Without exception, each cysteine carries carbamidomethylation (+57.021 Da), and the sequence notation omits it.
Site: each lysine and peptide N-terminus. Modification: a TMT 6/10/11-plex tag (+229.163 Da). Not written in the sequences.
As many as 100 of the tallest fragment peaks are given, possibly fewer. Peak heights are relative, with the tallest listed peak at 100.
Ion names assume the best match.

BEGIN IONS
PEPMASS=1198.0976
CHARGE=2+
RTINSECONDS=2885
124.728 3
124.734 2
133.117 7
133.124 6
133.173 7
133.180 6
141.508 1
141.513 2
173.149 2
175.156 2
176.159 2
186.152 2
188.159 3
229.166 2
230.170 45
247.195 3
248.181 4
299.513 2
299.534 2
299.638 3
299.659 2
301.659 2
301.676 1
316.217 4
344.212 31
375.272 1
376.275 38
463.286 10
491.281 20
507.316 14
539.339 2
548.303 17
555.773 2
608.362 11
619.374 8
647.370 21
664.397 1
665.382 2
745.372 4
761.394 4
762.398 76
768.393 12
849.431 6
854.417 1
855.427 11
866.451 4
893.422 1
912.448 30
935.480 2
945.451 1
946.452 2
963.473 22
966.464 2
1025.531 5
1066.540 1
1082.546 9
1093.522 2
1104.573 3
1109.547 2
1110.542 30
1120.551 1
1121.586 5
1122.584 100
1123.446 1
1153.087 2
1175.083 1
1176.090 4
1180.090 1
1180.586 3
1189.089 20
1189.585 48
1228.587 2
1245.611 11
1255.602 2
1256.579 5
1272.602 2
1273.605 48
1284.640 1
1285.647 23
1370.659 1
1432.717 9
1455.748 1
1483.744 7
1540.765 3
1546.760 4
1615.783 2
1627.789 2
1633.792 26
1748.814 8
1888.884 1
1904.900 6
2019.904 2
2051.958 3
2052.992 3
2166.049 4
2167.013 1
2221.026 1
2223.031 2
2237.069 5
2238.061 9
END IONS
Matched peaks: 376.28: y1+ +K | 507.32: y2+ +M | 608.36: y3+ +T | 768.39: y4+ +C | 855.43: y5+ +S | 912.45: y6+ +G | 1025.53: y7+ +L | 1122.58: y8+ +P | 1285.65: y9+ +Y | 1432.72: y10+ +F | 1546.76: y11+ +N | 1633.79: y12+ +S | 1748.81: y13+ +D | 1904.90: y15+ +GV | 2051.96: y16+ +F | 344.21: b1+ +N | 491.28: b2+ +F | 548.30: b3+ +G | 647.37: b4+ +V | 762.40: b5+ +D | 849.43: b6+ +S | 963.47: b7+ +N | 1110.54: b8+ +F | 1273.61: b9+ +Y | 1370.66: b10+ +P | 1483.74: b11+ +L | 1540.77: b12+ +G | 1627.79: b13+ +S | 1888.88: b15+ +CT | 2019.90: b16+ +M | 1104.57: y8-H2O+ | 1615.78: y12-H2O+ | 745.37: b5-NH3+ | 946.45: b7-NH3+ | 1093.52: b8-NH3+ | 1255.60: b9-H2O+ | 1256.58: b9-NH3+ | 316.22: a1+ | 463.29: a2+ | 619.37: a4+ | 935.48: a7+ | 1082.55: a8+ | 1245.61: a9+ | 1455.75: a11+ | 1189.09: precursor-H2O++ | 1189.59: precursor-NH3++ | 230.17: tag ion
Top hit: NFGVDSNFYPLGSCTMK
Chance of being right: 99%
Lower-ranked matches: none
Mods: only the fixed ones; Chemical formula: C101[13C]8H165N23[15N]2O31S2; Theoretical neutral mass: 2394.1754 Da; Mass error: +2.2 ppm; Explained intensity: 85%; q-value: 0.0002; Stretches of unproven order: none

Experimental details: The specimen is from Oceanidesulfovibrio marinus. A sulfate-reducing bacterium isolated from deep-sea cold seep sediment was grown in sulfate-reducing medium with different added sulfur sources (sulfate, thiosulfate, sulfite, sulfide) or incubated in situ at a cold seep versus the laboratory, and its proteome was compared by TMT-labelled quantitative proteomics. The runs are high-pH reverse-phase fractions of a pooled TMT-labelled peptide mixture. Experimental condition: run type: fraction series; strain: CS1; material: cells. Proteins were digested with trypsin. Setup: Q Exactive Plus, HCD.